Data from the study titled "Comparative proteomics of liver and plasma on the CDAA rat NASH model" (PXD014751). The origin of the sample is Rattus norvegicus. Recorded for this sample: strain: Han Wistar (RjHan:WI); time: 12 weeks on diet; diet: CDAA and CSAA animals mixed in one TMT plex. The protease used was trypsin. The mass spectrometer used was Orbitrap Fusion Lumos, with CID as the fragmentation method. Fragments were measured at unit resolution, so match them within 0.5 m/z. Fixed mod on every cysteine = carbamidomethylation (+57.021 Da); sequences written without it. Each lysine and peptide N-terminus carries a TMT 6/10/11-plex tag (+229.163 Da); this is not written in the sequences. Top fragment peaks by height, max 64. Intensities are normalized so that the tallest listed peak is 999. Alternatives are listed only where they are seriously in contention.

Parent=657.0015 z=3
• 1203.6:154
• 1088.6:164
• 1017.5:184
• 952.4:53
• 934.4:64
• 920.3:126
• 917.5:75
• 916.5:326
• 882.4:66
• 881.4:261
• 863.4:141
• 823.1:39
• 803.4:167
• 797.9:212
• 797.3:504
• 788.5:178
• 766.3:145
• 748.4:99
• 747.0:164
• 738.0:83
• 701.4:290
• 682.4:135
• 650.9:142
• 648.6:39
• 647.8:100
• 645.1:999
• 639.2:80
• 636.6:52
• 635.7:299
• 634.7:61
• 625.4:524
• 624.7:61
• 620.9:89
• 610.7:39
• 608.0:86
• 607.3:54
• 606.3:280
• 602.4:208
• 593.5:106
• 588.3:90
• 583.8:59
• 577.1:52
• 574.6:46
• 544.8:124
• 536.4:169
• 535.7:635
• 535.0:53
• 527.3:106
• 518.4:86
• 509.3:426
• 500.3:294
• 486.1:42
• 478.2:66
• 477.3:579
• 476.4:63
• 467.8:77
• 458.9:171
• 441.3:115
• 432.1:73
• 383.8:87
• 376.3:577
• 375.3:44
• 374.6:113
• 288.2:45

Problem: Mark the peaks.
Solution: 376.3 [y1 +K], 477.3 [y2 +T], 606.3 [y3 +E], 766.3 [y4 +C], 383.8 [y4++], 881.4 [y5 +D], 952.4 [y6 +A], 527.3 [y7++ +T], 583.8 [y8++ +L], 803.4 [b5], 916.5 [b6 +L], 458.9 [b6++], 1017.5 [b7 +T], 509.3 [b7++], 1088.6 [b8 +A], 544.8 [b8++], 1203.6 [b9 +D], 602.4 [b9++], 682.4 [b10++ +C], 797.3 [b12++ +ET], 588.3 [y3-H2O], 748.4 [y4-H2O], 863.4 [y5-H2O], 934.4 [y6-H2O], 467.8 [y6-H2O++], 518.4 [y7-H2O++], 500.3 [b7-H2O++], 535.7 [b8-H2O++], 593.5 [b9-H2O++], 738.0 [b11-H2O++], 788.5 [b12-H2O++], 441.3 [y5++ or b2-H2O], 747.0 [b11++ or y11-H2O++], 478.2 [y2 isotope], 607.3 [y3 isotope], 882.4 [y5 isotope], 917.5 [b6 isotope]

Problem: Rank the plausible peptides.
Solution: {"QTNTELTADCETK": "firm, 99%"}

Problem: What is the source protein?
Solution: T-kininogen 2 (P08932), residues 330 to 342 (other genes whose proteins hold it: 1).

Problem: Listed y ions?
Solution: y1, y2, y3, y4, y5, y6, y7 and y8.

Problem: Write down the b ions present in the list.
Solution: b5, b6, b7, b8, b9, b10 and b12.

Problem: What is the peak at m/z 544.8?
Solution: The ion at m/z 544.8 is b8++, corresponding to the first 8 residues (QTNTELTA), charge 2+.